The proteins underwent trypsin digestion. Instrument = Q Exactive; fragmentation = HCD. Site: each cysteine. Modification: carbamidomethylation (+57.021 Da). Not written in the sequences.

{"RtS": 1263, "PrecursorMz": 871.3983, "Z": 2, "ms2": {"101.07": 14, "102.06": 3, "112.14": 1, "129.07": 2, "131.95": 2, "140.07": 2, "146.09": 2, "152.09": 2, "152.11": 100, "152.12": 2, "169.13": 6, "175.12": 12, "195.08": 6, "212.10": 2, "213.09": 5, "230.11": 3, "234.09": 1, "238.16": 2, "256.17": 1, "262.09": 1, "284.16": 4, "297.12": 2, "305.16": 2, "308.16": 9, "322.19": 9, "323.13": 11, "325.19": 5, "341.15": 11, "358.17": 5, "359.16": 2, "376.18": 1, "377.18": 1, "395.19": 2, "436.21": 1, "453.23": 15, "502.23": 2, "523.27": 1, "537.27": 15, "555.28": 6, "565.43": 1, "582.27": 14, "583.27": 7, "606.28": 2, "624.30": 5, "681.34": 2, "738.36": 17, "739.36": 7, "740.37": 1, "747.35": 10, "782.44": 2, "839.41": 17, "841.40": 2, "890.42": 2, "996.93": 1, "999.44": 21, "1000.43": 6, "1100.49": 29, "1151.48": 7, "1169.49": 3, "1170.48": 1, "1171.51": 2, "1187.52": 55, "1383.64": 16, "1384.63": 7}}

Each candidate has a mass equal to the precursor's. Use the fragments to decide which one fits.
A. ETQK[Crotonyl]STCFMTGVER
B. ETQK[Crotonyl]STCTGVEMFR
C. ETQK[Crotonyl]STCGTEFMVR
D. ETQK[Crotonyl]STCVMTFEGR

Answer B: ETQK[Crotonyl]STCTGVEMFR. b and y ions matched to peaks: 8 for A, 13 for B, 9 for C and 8 for D.

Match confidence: firm
Peak identities:
175.12  y1
322.19  y2
453.23  y3
582.27  y4
681.34  y5
738.36  y6
839.41  y7
999.44  y8
1100.49  y9
1187.52  y10
1383.64  y11
359.16  b3
555.28  b4
305.16  y2-NH3
436.21  y3-NH3
1170.48  y10-NH3
747.35  y12-H2O^2
213.09  b2-H2O
341.15  b3-H2O
537.27  b4-H2O
624.30  b5-H2O
102.06  a1
212.10  int TQ-H2O
230.11  int TQ
234.09  int TC-CO
256.17  int K[Crotonyl]S-CO
262.09  int TC
284.16  int K[Crotonyl]S
325.19  int QK[Crotonyl]
101.07  immonium Q